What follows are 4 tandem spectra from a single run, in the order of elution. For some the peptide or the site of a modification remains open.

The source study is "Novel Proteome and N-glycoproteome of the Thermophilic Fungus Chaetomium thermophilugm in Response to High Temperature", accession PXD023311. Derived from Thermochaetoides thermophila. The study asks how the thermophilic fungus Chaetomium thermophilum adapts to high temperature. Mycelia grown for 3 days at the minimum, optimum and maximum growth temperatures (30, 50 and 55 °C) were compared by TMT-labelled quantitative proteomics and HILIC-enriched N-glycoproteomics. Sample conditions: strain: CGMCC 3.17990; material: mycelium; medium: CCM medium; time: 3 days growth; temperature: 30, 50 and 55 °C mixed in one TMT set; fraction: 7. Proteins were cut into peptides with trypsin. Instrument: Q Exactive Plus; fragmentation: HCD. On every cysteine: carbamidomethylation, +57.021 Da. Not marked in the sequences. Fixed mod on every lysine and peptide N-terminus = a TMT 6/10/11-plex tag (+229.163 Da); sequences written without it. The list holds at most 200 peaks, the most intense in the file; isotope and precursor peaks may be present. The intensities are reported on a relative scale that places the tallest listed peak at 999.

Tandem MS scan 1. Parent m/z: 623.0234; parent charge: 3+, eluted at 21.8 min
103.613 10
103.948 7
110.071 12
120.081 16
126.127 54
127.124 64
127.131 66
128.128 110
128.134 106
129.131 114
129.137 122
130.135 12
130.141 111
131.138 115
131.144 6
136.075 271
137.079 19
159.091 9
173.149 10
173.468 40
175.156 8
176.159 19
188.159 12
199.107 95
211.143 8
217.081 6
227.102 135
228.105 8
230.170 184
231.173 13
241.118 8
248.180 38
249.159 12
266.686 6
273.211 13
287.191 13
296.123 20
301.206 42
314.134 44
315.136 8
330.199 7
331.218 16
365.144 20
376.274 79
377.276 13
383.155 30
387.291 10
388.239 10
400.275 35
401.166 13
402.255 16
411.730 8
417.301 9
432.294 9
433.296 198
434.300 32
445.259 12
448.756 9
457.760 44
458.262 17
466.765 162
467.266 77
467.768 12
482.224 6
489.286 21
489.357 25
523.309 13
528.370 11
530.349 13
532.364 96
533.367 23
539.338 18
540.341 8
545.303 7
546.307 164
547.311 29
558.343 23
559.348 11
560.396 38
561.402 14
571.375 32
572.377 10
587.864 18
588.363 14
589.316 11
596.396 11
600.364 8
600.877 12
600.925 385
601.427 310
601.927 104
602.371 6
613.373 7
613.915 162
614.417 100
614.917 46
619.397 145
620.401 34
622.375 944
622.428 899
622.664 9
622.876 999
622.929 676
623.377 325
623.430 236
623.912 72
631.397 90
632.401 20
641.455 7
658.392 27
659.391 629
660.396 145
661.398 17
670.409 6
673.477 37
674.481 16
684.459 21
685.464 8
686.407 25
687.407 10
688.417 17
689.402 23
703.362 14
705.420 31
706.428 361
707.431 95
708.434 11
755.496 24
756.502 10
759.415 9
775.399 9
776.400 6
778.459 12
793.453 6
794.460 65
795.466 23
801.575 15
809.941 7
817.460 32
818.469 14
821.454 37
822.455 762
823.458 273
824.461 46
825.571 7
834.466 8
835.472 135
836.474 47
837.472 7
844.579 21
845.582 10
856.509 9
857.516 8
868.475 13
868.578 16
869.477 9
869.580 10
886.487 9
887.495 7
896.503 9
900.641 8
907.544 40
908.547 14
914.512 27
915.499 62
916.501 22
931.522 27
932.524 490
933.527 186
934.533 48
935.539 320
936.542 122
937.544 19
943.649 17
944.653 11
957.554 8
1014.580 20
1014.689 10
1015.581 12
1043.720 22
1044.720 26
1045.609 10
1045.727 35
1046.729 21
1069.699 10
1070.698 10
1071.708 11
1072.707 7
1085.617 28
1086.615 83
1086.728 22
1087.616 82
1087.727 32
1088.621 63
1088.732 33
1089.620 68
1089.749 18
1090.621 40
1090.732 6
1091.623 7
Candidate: not identified

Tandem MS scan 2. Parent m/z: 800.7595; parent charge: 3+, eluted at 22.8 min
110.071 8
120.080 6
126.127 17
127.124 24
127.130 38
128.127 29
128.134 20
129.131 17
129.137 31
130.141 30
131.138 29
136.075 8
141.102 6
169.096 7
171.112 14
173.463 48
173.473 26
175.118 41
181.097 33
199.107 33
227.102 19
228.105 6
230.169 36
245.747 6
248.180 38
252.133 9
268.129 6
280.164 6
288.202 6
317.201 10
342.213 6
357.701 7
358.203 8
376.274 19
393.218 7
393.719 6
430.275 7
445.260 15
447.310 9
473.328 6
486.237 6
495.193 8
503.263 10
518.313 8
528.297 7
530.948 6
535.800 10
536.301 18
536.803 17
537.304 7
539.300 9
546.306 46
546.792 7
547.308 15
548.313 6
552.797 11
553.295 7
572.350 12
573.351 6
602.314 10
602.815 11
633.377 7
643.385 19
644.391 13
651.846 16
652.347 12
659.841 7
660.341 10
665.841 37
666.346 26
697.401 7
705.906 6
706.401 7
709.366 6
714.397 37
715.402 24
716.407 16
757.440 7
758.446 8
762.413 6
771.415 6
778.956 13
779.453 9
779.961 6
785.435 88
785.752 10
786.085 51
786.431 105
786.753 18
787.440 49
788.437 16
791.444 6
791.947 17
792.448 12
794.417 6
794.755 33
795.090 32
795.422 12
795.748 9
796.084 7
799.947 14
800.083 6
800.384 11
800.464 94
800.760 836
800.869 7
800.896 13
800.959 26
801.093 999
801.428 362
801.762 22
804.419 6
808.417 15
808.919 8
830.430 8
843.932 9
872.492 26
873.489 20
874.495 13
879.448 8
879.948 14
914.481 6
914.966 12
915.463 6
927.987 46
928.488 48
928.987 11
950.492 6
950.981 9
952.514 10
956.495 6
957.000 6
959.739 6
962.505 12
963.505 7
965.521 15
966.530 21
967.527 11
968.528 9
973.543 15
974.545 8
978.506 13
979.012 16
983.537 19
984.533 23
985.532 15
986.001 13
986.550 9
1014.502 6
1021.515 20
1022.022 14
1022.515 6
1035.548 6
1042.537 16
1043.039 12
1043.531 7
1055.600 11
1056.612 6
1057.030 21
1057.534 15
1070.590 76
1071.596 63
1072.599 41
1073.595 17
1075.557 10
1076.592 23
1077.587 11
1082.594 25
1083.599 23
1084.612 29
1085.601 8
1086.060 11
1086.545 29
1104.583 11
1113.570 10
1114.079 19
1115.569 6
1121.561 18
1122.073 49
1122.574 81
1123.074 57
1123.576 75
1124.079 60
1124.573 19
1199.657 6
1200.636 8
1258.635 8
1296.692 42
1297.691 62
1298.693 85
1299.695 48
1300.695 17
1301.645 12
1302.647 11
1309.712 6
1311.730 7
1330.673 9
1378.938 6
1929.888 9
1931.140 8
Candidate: SQTPAAPTVPEPTSAAAAAAALR, carrying a sodium ion in place of a proton (+21.982 Da) at an undetermined site (90%)
Ion assignments: y1 (175.12), y2 (288.20), y4 (430.28), y6 (572.35), y7 (643.39), y10 (872.49), y11 (973.54), y12 (1070.59), y12^2+ (535.80), y14^2+ (659.84), y15^2+ (709.37), y17^2+ (808.42), y18^2+ (843.93), y19^2+ (879.45), y20^2+ (927.99), y21^2+ (978.51), y22^2+ (1042.54), b1 (317.20), b2 (445.26), b3 (546.31), b5 (714.40), b6 (785.44), b8 (983.54), b9 (1082.59), b11 (1330.67), y3-17 (342.21), y8-17 (697.40), y13-18^2+ (602.31), y14-17 (1301.65), b3-18 (528.30), b8-18 (965.52), a3 (518.31), a6 (757.44), precursor-18^3+ (794.76), precursor^3+ (800.76), precursor^2+ (1200.64), int(PAAPTV) (537.30), intact tag (230.17), tag reporter (126.13), tag reporter (127.12), tag reporter (127.13), tag reporter (128.13), tag reporter (128.13), tag reporter (129.13), tag reporter (129.14), tag reporter (130.14), tag reporter (131.14), b3 isotope (547.31), b3 2nd isotope (548.31), y6 isotope (573.35), y13-18^2+ isotope (602.82), y7 isotope (644.39), y14^2+ isotope (660.34), b5 isotope (715.40), b5 2nd isotope (716.41), precursor-18^3+ isotope (795.09), precursor-18^3+ 2nd isotope (795.42), y17^2+ isotope (808.92), y10 isotope (873.49), y10 2nd isotope (874.50), y19^2+ isotope (879.95), y20^2+ isotope (928.49), y20^2+ 2nd isotope (928.99), y11 isotope (974.55), y21^2+ isotope (979.01), b8 isotope (984.53), b8 2nd isotope (985.53), y22^2+ isotope (1043.04), y12 isotope (1071.60), y12 2nd isotope (1072.60), y12 3rd isotope (1073.60), b9 isotope (1083.60), b9 2nd isotope (1084.61), y14-17 isotope (1302.65)

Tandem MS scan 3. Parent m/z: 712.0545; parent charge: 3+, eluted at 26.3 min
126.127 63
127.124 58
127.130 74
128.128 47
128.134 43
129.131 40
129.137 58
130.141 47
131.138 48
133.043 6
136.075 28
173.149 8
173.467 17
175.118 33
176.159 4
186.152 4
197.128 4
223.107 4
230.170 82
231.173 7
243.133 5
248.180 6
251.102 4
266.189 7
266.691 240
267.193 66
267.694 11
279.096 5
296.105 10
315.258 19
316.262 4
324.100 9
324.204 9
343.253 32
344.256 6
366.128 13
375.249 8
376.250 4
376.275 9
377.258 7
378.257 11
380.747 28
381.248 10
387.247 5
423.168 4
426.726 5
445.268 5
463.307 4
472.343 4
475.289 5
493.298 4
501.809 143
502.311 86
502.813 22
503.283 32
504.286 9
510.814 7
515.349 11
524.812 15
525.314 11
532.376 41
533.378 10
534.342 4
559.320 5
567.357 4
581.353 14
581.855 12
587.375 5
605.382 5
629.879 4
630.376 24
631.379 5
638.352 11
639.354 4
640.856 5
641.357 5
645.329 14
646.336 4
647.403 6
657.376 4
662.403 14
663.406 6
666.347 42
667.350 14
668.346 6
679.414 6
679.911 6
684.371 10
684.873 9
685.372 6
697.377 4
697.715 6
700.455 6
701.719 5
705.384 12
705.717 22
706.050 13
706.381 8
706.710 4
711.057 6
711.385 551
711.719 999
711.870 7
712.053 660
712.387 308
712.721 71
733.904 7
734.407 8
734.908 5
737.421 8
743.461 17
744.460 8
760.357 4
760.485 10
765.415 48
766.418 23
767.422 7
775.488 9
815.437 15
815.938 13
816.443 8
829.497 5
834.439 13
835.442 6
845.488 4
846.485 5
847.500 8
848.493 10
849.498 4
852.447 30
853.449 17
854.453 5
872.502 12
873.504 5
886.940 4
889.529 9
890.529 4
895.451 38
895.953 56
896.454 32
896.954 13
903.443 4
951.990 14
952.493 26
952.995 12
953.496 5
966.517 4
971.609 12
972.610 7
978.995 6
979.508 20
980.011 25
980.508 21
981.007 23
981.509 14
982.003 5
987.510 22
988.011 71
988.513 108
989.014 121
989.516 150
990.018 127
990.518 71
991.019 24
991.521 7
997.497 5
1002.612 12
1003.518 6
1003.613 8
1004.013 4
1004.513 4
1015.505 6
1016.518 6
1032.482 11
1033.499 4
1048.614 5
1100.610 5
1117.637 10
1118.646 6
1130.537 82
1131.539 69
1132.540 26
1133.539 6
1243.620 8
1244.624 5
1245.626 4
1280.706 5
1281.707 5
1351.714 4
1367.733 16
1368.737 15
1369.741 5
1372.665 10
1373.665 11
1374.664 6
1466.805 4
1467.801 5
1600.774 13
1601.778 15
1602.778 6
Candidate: LCYVSYDLELDKR with an M+2 precursor (99%)
Ion assignments: y1 (175.12), y2 (532.38), y2^2+ (266.69), y3 (647.40), y3^2+ (324.20), y4 (760.49), y4^2+ (380.75), y5 (889.53), y5^2+ (445.27), y6 (1002.61), y6^2+ (501.81), y7 (1117.64), y7^2+ (559.32), y8 (1280.71), y8^2+ (640.86), y9 (1367.73), y9^2+ (684.37), y10 (1466.81), y10^2+ (733.90), y11^2+ (815.44), y12^2+ (895.45), b1 (343.25), b2 (503.28), b3 (666.35), b4 (765.42), b5 (852.45), b6 (1015.51), b7 (1130.54), b8 (1243.62), b9 (1372.67), b11 (1600.77), y2-17 (515.35), y3-17 (630.38), y4-17 (743.46), y5-17 (872.50), y6-17^2+ (493.30), y7-17 (1100.61), y12-17^2+ (886.94), b5-18 (834.44), b6-18 (997.50), a1 (315.26), a2 (475.29), a3 (638.35), a4 (737.42), a6 (987.51), precursor-18^3+ (705.38), precursor^3+ (711.39), int(SY-28) (223.11), int(LE) (243.13), int(SY) (251.10), int(YD) (279.10), int(CY-28) (296.11), int(CY) (324.10), int(SYD) (366.13), int(CYV) (423.17), Imm-C(cam) (133.04), Imm-Y (136.08), intact tag (230.17), tag reporter (126.13), tag reporter (127.12), tag reporter (127.13), tag reporter (128.13), tag reporter (128.13), tag reporter (129.13), tag reporter (129.14), tag reporter (130.14), tag reporter (131.14), intact tag isotope (231.17), y2^2+ isotope (267.19), y2^2+ 2nd isotope (267.69), a1 isotope (316.26), b1 isotope (344.26), y4^2+ isotope (381.25), y6^2+ isotope (502.31), y6^2+ 2nd isotope (502.81), b2 isotope (504.29), y2 isotope (533.38), y3-17 isotope (631.38), a3 isotope (639.35), y8^2+ isotope (641.36), b3 isotope (667.35), y9^2+ isotope (684.87), y9^2+ 2nd isotope (685.37), precursor-18^3+ isotope (705.72), precursor-18^3+ 2nd isotope (706.05), precursor-18^3+ 3rd isotope (706.38), precursor^3+ isotope (711.72), precursor^3+ 2nd isotope (712.05), precursor^3+ 3rd isotope (712.39), y10^2+ isotope (734.41), y10^2+ 2nd isotope (734.91), y4-17 isotope (744.46), b4 isotope (766.42), b4 2nd isotope (767.42), y11^2+ isotope (815.94), y11^2+ 2nd isotope (816.44), b5-18 isotope (835.44), b5 isotope (853.45), b5 2nd isotope (854.45), y5-17 isotope (873.50), y5 isotope (890.53), y12^2+ isotope (895.95), y12^2+ 2nd isotope (896.45), y12^2+ 3rd isotope (896.95), a6 isotope (988.51), a6 2nd isotope (989.52), a6 3rd isotope (990.52), y6 isotope (1003.61), y7 isotope (1118.65), b7 isotope (1131.54), b7 2nd isotope (1132.54), b7 3rd isotope (1133.54), b8 isotope (1244.62), b8 2nd isotope (1245.63), y8 isotope (1281.71), y9 isotope (1368.74), y9 2nd isotope (1369.74), b9 isotope (1373.67), b9 2nd isotope (1374.66), y10 isotope (1467.80), b11 isotope (1601.78), b11 2nd isotope (1602.78)

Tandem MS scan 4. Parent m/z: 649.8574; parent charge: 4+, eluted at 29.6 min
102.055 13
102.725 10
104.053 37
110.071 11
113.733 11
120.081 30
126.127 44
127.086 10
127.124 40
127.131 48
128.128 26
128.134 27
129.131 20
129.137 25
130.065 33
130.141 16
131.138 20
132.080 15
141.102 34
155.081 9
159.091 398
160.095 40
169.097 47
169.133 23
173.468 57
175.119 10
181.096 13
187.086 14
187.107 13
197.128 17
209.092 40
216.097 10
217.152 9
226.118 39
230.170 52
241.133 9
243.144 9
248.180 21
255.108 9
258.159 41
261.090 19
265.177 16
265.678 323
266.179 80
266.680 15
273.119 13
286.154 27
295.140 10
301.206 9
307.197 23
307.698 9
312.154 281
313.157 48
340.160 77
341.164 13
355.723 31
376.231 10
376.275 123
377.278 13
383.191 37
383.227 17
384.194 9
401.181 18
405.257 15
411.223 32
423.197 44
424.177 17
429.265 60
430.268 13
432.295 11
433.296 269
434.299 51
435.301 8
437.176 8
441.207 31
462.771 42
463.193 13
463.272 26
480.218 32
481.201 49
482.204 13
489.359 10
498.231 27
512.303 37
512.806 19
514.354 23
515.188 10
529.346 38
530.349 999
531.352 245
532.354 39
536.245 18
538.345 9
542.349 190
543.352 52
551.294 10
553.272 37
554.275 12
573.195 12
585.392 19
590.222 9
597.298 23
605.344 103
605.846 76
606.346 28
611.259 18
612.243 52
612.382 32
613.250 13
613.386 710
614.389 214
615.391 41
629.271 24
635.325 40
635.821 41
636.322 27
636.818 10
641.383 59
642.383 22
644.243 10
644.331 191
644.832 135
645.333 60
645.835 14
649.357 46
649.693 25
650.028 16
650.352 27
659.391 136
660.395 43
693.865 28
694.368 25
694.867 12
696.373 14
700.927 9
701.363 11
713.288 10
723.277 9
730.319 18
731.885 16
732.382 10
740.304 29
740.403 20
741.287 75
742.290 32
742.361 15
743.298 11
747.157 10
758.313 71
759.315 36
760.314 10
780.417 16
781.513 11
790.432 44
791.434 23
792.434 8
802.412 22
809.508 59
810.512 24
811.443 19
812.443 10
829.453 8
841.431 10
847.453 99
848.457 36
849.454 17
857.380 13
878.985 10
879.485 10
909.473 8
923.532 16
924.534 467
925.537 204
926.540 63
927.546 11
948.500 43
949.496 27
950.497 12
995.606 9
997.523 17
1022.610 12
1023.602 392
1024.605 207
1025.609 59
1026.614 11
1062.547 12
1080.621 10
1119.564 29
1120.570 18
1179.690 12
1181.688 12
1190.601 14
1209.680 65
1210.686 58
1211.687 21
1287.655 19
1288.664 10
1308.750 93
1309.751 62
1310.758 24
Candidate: AGAIAPVDVWVPAGNTGMEPGK with an M+1 precursor (99%)
Ion assignments: y1 (376.28), y2 (433.30), y2^2+ (217.15), y3 (530.35), y3^2+ (265.68), y4 (659.39), y5 (790.43), y6 (847.45), y7 (948.50), y8 (1062.55), y9 (1119.56), y10 (1190.60), y11 (1287.66), y11^2+ (644.33), y12^2+ (693.87), b1 (301.21), b3 (429.27), b4 (542.35), b5 (613.39), b7 (809.51), b8 (924.53), b9 (1023.60), b10 (1209.68), b11 (1308.75), y4-18 (641.38), y11-18^2+ (635.33), y11-17^2+ (635.82), a4 (514.35), a5 (585.39), a7 (781.51), a9 (995.61), a10 (1181.69), int(PG-28) (127.09), int(AP-28) (141.10), int(PG) (155.08), int(AP) (169.10), int(PV-28) (169.13), int(PV) (197.13), int(NT) (216.10), int(PAG) (226.12), int(GNT-18) (255.11), int(VW-28) (258.16), int(ME) (261.09), int(GNT) (273.12), int(VW) (286.15), int(PVD) (312.15), int(PAGN) (340.16), int(APVD) (383.19), int(DVW) (401.18), int(PVDV) (411.22), int(PAGNT) (441.21), int(PAGNTG) (498.23), int(PVDVW) (597.30), int(PVDVWV) (696.37), Imm-E (102.06), Imm-M (104.05), Imm-W (159.09), intact tag (230.17), tag reporter (126.13), tag reporter (127.12), tag reporter (127.13), tag reporter (128.13), tag reporter (128.13), tag reporter (129.13), tag reporter (129.14), tag reporter (130.14), tag reporter (131.14), Imm-W isotope (160.10), y3^2+ isotope (266.18), y3^2+ 2nd isotope (266.68), int(PVD) isotope (313.16), int(PAGN) isotope (341.16), y1 isotope (377.28), int(APVD) isotope (384.19), b3 isotope (430.27), y2 isotope (434.30), y2 2nd isotope (435.30), y3 isotope (531.35), y3 2nd isotope (532.35), b4 isotope (543.35), b5 isotope (614.39), b5 2nd isotope (615.39), y11-17^2+ isotope (636.32), y4-18 isotope (642.38), y11^2+ isotope (644.83), y11^2+ 2nd isotope (645.33), y11^2+ 3rd isotope (645.84), y4 isotope (660.40), y12^2+ isotope (694.37), y12^2+ 2nd isotope (694.87), y5 isotope (791.43), y5 2nd isotope (792.43), b7 isotope (810.51), y6 isotope (848.46), y6 2nd isotope (849.45), b8 isotope (925.54), b8 2nd isotope (926.54), b8 3rd isotope (927.55), y7 isotope (949.50), y7 2nd isotope (950.50), b9 isotope (1024.61), b9 2nd isotope (1025.61), b9 3rd isotope (1026.61), y9 isotope (1120.57), b10 isotope (1210.69), b10 2nd isotope (1211.69), y11 isotope (1288.66), b11 isotope (1309.75), b11 2nd isotope (1310.76)